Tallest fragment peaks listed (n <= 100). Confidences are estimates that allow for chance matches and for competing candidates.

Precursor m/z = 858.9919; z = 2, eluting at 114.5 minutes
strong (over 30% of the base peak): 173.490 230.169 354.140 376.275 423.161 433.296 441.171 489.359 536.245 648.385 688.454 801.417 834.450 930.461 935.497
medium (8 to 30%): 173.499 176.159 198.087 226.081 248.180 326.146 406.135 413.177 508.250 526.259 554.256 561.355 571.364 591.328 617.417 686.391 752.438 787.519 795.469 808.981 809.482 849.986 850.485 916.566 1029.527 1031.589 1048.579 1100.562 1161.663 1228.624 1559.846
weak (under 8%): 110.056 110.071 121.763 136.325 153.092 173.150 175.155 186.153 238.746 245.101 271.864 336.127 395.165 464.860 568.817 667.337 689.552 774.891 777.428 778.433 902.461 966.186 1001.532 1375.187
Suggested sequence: (tmt)-LK(succ)DDEVAQLK(tmt) (probable)
Monoisotopic mass: 1715.9711 Da | Bond coverage: 8 of 9 | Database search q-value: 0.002 | Residues whose order the peaks leave open: L1-K2
Assignments:
230.17  tag ion
376.28  y1
489.36  y2
571.36  b2
617.42  y3
686.39  b3
688.45  y4
787.52  y5
801.42  b4
849.99  parent-H2O++
850.49  parent-NH3++
902.46  a5
916.57  y6
930.46  b5
1001.53  a6
1029.53  b6
1031.59  y7
1100.56  b7
1228.62  b8

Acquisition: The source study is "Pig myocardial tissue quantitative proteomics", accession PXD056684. Sample organism: Sus scrofa domesticus. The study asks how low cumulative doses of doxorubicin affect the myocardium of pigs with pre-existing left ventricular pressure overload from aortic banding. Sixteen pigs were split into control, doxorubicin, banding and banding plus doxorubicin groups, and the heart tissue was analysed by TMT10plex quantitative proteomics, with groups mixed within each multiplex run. Experimental condition: strain: Large White; material: myocardial tissue. Enzymatic digestion was performed using trypsin. The instrument was Orbitrap Fusion, and the fragmentation method was HCD.